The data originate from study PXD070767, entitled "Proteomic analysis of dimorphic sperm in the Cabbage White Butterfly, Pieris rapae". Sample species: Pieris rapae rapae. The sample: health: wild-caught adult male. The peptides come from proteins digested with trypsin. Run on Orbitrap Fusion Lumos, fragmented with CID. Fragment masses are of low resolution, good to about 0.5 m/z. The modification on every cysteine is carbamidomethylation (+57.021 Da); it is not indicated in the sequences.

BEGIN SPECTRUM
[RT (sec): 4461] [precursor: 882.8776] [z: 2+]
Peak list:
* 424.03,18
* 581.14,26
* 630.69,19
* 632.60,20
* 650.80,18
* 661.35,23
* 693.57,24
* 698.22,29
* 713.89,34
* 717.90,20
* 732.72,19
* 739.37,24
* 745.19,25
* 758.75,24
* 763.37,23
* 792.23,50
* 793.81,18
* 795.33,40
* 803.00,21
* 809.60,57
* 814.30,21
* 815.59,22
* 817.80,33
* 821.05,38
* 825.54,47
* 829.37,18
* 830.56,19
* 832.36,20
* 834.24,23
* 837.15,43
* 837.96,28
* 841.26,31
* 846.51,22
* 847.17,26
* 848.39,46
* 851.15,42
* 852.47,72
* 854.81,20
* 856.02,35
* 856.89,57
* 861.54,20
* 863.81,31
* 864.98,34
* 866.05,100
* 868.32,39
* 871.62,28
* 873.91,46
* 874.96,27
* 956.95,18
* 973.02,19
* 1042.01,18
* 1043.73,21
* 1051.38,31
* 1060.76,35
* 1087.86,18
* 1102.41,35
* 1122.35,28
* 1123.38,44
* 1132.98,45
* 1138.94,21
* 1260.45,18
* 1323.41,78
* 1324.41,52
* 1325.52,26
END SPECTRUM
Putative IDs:
  FEDNHACVYMGFFK: 99%
PTMs: only the fixed ones
Elemental formula: C81H109N19O22S2
Mass error: -1.7 ppm
Matched intensity: 14%
Bonds covered: 3 of 13
Measured neutral mass: 1763.741 Da
Explained peaks: {"y6": 792.23, "y8": 1051.38, "y9": 1122.35, "b6": 713.89, "b8": 973.02, "y3-NH3": 424.03, "y13++ or b13++": 809.60, "precursor-H2O++": 873.91}